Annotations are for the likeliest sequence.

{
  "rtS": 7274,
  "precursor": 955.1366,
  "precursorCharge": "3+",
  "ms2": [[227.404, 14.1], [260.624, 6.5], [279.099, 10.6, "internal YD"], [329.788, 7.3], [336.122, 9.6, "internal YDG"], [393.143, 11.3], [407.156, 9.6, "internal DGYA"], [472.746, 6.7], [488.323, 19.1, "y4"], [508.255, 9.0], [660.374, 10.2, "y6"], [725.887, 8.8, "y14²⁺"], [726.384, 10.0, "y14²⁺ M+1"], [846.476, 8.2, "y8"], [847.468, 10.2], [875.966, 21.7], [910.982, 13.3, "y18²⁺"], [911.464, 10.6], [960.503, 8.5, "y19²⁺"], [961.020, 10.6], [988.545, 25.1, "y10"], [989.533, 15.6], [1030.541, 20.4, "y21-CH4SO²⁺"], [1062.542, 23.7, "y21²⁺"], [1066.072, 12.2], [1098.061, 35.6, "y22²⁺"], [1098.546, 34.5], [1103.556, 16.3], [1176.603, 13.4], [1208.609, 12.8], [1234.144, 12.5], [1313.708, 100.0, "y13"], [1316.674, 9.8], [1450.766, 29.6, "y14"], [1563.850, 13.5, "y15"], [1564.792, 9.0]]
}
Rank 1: GIYDGYAGM[Oxidation]VAGEIHPLDAASVGDIISR
ID confidence: 0.90
Mods: oxidation on M9
Precursor mass error: +0.8 ppm
Bonds covered: 11 of 27
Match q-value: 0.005
Species: Streptococcus pneumoniae
Observed mass: 2862.388 Da
Termini: one end was not made by the enzyme

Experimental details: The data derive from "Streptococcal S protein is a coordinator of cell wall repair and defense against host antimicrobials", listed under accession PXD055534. The material is from Streptococcus pneumoniae D39. The sample: strain: D39; material: cell lysate; medium: C+Y medium; time: exponential phase (OD600 0.2); extract: GFP-Trap pull-down. Digestion: trypsin. Acquisition instrument: Orbitrap Exploris 480.